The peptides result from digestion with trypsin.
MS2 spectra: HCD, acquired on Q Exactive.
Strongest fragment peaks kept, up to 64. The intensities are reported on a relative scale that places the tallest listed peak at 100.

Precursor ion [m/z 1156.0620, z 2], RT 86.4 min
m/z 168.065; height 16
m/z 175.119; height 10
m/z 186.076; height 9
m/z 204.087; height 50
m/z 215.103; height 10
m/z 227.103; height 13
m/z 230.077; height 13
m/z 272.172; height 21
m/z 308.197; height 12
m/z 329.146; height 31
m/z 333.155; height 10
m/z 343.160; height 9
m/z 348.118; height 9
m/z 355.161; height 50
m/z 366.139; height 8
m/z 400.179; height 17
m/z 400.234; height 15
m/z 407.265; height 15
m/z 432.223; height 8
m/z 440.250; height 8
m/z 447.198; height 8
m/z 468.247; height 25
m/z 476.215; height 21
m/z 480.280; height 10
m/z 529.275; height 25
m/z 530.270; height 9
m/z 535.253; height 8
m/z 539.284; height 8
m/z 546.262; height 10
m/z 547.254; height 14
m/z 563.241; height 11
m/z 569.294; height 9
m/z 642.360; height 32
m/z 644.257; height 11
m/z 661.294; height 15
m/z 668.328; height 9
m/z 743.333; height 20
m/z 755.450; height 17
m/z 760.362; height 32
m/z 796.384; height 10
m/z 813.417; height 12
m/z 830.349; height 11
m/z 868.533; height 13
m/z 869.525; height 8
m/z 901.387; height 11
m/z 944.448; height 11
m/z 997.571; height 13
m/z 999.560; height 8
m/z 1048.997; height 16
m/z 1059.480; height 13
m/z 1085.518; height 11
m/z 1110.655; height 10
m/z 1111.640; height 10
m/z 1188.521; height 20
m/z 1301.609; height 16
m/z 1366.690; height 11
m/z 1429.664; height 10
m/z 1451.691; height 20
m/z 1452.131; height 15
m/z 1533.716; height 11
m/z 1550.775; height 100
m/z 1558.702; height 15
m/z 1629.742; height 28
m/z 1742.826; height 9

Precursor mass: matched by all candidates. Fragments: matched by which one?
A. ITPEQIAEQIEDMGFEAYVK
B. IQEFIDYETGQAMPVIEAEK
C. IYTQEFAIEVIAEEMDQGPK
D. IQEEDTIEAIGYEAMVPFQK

A, peptide ITPEQIAEQIEDMGFEAYVK.

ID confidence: very high, 99%
Peak identities:
y4	480.280
y7	813.417
y8	944.448
y9	1059.480
y10	1188.521
y11	1301.609
y12	1429.664
y13	1558.702
y14	1629.742
y15	1742.826
y18^2+	1048.997
b5	569.294
y7-17	796.384